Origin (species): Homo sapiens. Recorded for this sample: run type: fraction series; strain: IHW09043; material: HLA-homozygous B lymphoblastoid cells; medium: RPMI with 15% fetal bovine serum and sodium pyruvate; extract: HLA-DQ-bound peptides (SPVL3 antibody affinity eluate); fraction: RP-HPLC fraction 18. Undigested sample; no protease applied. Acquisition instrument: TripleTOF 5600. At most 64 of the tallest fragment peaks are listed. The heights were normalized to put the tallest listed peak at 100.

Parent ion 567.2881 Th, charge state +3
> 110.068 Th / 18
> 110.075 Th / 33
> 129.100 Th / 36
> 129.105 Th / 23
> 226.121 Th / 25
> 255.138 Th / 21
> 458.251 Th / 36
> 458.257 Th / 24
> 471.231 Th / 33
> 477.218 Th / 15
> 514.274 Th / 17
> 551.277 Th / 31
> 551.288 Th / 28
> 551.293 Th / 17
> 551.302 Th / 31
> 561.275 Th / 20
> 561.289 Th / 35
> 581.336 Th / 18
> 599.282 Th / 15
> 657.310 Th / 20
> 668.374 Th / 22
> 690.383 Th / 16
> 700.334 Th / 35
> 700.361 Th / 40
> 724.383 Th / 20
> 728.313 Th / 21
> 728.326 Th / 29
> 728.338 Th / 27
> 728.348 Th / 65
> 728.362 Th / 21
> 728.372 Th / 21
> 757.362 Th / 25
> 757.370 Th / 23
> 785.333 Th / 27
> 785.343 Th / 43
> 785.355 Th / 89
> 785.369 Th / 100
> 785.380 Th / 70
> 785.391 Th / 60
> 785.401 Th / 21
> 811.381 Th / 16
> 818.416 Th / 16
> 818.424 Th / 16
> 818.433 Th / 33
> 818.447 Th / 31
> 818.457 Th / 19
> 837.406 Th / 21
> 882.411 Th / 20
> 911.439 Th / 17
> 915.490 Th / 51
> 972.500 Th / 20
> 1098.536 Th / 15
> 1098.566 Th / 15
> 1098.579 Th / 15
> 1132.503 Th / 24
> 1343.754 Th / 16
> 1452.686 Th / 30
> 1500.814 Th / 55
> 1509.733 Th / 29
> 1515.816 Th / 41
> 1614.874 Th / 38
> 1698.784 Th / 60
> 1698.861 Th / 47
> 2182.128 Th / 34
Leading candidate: AQRDAWGPGAAKSGVGTA, probability 0.90
Theoretical neutral mass: 1698.8438 Da; Precursor mass error: -0.8 ppm; Protein: Transferrin receptor protein 1 (TFRC, P02786); Measured neutral mass: 1698.842 Da
Fragment assignments: 458.251 is y11++, 471.231 is b4, 561.289 is precursor-H2O+++, 690.383 is y8, 728.348 is b6, 757.370 is a7, 785.369 is b7, 818.433 is y10, 882.411 is b8, 915.490 is y11, 972.500 is y12, 1509.733 is b16